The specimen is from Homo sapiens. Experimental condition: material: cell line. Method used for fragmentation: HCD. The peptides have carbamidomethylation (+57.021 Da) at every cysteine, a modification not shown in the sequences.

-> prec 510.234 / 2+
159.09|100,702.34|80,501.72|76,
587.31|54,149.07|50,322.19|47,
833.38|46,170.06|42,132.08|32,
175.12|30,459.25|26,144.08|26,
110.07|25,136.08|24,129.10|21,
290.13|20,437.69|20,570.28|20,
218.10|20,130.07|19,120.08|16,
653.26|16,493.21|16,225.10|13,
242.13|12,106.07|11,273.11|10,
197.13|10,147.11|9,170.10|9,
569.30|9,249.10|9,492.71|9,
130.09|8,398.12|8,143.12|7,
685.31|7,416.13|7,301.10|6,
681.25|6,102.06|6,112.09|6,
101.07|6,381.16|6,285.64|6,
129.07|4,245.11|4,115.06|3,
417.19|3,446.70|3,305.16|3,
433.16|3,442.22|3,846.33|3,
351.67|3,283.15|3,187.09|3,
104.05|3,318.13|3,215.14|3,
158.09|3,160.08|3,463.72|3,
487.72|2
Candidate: WMDQHFR
P(correct): 0.99
Mods: none; Calculated monoisotopic mass: 1018.4443 Da; Bonds covered: 6 of 6; Taxon: Homo sapiens
Fragment assignments:
101.07	imm. Q
104.05	imm. M
110.07	imm. H
112.09	imm. R-NH3
120.08	imm. F
158.09	y1-NH3
159.09	imm. W
175.12	y1
285.64	y4-NH3++
290.13	a2
305.16	y2-NH3
318.13	b2
322.19	y2
351.67	y5++
381.16	DQH internal
417.19	y6++
433.16	b3
442.22	y3-NH3
459.25	y3
501.72	prec-NH3++
569.30	y4-H2O
570.28	y4-NH3
587.31	y4
681.25	b5-NH3
685.31	y5-NH3
702.34	y5
833.38	y6